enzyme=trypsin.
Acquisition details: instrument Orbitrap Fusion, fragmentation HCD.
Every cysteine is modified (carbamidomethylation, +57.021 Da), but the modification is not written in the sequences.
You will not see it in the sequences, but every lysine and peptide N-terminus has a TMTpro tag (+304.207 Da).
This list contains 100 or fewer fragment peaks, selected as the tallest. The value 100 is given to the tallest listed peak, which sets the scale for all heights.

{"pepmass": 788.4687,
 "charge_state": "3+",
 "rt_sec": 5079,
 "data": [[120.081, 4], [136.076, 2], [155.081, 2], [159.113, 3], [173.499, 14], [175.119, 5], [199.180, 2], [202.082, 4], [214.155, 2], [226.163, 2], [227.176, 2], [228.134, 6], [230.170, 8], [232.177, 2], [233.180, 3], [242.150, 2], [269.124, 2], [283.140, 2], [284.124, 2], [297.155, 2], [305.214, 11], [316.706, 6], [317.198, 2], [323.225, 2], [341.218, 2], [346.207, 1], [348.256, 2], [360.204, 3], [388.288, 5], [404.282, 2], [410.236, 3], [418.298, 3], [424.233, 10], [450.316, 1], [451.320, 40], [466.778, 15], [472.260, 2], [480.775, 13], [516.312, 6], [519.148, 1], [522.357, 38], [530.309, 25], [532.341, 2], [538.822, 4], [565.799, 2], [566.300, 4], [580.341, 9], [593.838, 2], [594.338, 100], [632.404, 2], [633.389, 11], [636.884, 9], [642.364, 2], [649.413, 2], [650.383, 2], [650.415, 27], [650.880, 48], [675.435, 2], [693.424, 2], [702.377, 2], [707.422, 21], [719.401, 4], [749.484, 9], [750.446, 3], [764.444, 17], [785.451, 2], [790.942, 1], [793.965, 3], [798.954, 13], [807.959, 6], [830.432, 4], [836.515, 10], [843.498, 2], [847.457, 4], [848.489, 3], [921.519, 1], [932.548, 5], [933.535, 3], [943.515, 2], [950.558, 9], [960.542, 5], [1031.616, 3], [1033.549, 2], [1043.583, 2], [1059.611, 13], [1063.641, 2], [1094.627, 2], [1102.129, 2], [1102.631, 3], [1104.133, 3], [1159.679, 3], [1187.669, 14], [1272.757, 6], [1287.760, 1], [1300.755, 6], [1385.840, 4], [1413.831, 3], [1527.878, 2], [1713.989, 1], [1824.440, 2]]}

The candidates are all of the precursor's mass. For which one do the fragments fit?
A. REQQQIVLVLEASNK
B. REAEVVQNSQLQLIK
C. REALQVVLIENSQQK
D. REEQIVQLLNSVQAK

D

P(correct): 99%
Peak labels: b7++ = 594.338 | b8++ = 650.880 | y1+ = 451.320 | y2+ = 522.357 | y3+ = 650.415 | b6++ = 530.309 | b9++ = 707.422 | b10++ = 764.444 | y6-H2O++ = 466.778 | b7+ = 1187.669 | b5++ = 480.775 | b11-H2O++ = 798.954 | b6+ = 1059.611 | y3-NH3+ = 633.389 | whole tag = 305.214 | b4++ = 424.233 | y5+ = 836.515 | y4+ = 749.484 | y6+ = 950.558 | b11++ = 807.959 | internal VQ = 228.134 | b8+ = 1300.755 | a8+ = 1272.757 | y6-H2O+ = 932.548 | b5+ = 960.542 | y10-H2O+ = 1385.840 | b3+ = 719.401 | b4-NH3+ = 830.432 | b4+ = 847.457 | internal NS = 202.082 | a6+ = 1031.616 | b12-H2O++ = 848.489 | b9+ = 1413.831 | y6-NH3+ = 933.535 | a7+ = 1159.679 | b3++ = 360.204 | internal QI = 242.150 | internal QIV = 341.218 | b5-NH3+ = 943.515 | b10+ = 1527.878 | y1++ = 226.163 | y3-NH3++ = 317.198 | y3-H2O+ = 632.404 | y7+ = 1063.641 | y10-H2O++ = 693.424 | internal LL-CO = 199.180 | b8-NH3++ = 642.364 | internal QI-CO = 214.155 | b5-NH3++ = 472.260 | internal LL = 227.176 | b3-NH3+ = 702.377 | b13++ = 921.519 | b12+ = 1713.989 | y9-NH3+ = 1287.760